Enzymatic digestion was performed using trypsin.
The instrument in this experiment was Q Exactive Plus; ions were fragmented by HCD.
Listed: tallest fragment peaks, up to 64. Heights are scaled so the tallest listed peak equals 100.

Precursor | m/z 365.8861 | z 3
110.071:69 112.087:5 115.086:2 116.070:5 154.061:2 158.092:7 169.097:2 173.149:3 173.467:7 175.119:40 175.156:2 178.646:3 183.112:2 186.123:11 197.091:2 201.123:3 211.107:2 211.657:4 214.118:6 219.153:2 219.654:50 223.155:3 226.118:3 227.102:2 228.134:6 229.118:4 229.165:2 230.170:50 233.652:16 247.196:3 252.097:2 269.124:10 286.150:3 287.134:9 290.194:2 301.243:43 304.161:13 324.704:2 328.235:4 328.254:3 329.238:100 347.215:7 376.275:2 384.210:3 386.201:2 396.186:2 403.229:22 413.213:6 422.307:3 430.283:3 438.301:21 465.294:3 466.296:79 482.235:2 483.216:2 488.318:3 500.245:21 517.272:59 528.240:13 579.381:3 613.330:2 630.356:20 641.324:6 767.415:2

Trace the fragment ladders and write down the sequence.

Precursor (3+) at m/z 365.8861: neutral mass 1094.636 Da.

y ions in order from the C-terminus, measured from water plus a proton (19.018):
y1 175.119: +156.101 = R
y2 304.161: +129.042 = E
y3 403.229: +99.068 = V
y4 517.272: +114.043 = N
y5 630.356: +113.084 = L/I
y6 767.415: +137.059 = H
Interval from the last y ion to the full peptide (MH+): 328.23 = V with the terminal +229.16

Start at 1.007 (a proton) and follow the b series from the N-terminus:
b1 329.238: +328.231 = V with the terminal +229.16
b2 466.296: +137.058 = H
b3 579.381: +113.085 = L/I

Spectrum assigned to (tmt)-VHLNVER (calc. 1094.640 Da). Telling L from I takes more than these masses.

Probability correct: 0.99
Fragment ions:
- imm H, 110.071
- imm R-NH3, 112.087
- y1-NH3, 158.092
- y1, 175.119
- int. NV-CO, 186.123
- int. VE-CO, 201.123
- int. VE-H2O, 211.107
- int. NV, 214.118
- int. LN, 228.134
- int. VE, 229.118
- whole tag, 230.170
- b2^2, 233.652
- y2-H2O, 286.150
- y2-NH3, 287.134
- b3^2, 290.194
- a1, 301.243
- y2, 304.161
- b1, 329.238
- b4^2, 347.215
- y6^2, 384.210
- y3-NH3, 386.201
- y3, 403.229
- a2, 438.301
- b2, 466.296
- y4-NH3, 500.245
- y4, 517.272
- b3, 579.381
- y5-NH3, 613.330
- y5, 630.356
- y6, 767.415